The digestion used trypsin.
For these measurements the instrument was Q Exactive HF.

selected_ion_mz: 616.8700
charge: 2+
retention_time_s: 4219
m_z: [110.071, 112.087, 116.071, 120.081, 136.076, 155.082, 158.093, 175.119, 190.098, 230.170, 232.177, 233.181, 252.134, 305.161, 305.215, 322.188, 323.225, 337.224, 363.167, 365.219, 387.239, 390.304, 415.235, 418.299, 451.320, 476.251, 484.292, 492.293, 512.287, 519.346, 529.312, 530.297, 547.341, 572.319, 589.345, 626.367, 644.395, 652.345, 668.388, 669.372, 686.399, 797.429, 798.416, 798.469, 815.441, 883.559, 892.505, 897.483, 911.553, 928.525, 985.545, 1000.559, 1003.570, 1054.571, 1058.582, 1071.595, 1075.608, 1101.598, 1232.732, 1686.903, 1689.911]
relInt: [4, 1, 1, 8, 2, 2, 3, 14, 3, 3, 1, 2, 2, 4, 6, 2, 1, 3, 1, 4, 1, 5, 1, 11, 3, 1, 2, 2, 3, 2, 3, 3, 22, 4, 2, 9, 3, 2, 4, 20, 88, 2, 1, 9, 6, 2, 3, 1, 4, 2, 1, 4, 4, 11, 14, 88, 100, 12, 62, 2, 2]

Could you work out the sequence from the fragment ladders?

Precursor m/z = 616.8700, charge = 2+, neutral mass = 1231.725 Da.

y ladder, read from the C-terminal end, beginning with water plus a proton (19.018):
y1 175.119: +156.101 = R
y2 322.188: +147.069 = F
y4 492.293: +170.105 = perhaps A + V, or G + L/I (order unknown)
y5 589.345: +97.052 = P
y6 686.399: +97.054 = P
y7 815.441: +129.042 = E
Delta (MH+ - last y): 417.29 = L/I with the terminal +304.21

b ladder (N-terminus first), start = proton (1.007):
b1 418.299: +417.292 = L/I with the terminal +304.21
b2 547.341: +129.042 = E
b3 644.395: +97.054 = P
b5 798.469: +154.074 = perhaps G + P (order unknown)
b6 911.553: +113.084 = L/I
Last b -> MH+ - H2O (whole peptide): 303.17 = perhaps F + R (order unknown)

Between the cleavages of b 798.469 and y 492.293, by the precursor mass: 57.02 = G

The matched peptide is (+304.21)-IEPPGLFR, calculated mass 1231.725 Da. Caveat: nothing in these steps tells L from I.

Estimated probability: 0.99
Peak assignments: 112.087 imm(R-NH3); 120.081 imm(F); 158.093 y1-NH3+; 175.119 y1+; 252.134 internal PPG; 305.161 y2-NH3+; 305.215 tag ion; 322.188 y2+; 365.219 internal PPGL; 390.304 a1+; 415.235 internal PGLF; 418.299 b1+; 492.293 y4+; 512.287 internal PPGLF; 519.346 a2+; 547.341 b2+; 572.319 y5-NH3+; 589.345 y5+; 644.395 b3+; 669.372 y6-NH3+; 686.399 y6+; 797.429 y7-H2O+; 798.416 y7-NH3+; 798.469 b5+; 815.441 y7+; 883.559 a6+; 911.553 b6+; 1232.732 prec+